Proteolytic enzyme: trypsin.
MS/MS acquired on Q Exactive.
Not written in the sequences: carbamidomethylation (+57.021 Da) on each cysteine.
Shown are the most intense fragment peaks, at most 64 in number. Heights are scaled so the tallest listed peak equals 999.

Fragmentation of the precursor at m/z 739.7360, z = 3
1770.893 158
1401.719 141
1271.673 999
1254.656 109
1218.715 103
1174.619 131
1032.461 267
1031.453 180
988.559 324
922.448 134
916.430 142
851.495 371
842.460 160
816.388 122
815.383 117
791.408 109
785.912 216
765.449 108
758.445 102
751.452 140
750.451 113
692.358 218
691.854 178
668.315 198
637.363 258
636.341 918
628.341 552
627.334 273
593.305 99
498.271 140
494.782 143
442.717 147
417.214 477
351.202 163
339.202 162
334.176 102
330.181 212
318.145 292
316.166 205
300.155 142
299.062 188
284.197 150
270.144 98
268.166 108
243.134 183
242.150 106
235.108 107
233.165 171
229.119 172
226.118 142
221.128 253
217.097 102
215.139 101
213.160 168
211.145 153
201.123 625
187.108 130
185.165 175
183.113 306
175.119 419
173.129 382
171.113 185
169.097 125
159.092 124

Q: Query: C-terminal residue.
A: Arginine (R).

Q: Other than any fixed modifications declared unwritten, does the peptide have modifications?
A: The answer is no.

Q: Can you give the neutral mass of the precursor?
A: The neutral mass is 2216.186 Da, from (m/z − 1.00728) × 3.

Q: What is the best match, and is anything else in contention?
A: VTFSVLGLEPGEHTLTFTLR (confident, 99%)

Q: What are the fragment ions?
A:
175.119 y(1)
637.363 y(5)
750.451 y(6)
851.495 y(7)
988.559 y(8)
494.782 y(8) 2+
1174.619 y(10)
1271.673 y(11)
636.341 y(11) 2+
785.912 y(14) 2+
842.460 y(15) 2+
201.123 b(2)
1254.656 y(11)-NH3
627.334 y(11)-H2O 2+
691.854 y(12)-H2O 2+
183.113 b(2)-H2O
330.181 b(3)-H2O
417.214 b(4)-H2O
173.129 a(2)
169.097 int SV-H2O
171.113 int LG
185.165 int VL-CO
187.108 int SV
213.160 int VL
215.139 int TL
217.097 int FS-H2O
235.108 int FS
243.134 int LE
284.197 int LGL
300.155 int GLE
316.166 int FSV-H2O
334.176 int FSV
692.358 y(12)-H2O 2+ M+1

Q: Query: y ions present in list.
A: y1, y5, y6, y7, y8, y10, y11, y14 and y15.

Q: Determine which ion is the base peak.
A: m/z 1271.673, ion y(11), the last 11 residues (PGEHTLTFTLR), charge 1+.

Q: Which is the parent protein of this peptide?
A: Complement component 5 (A0A8P4K0Z8), residues 937 to 956; number of other genes with the same peptide: 2.

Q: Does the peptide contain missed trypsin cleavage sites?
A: The peptide contains none.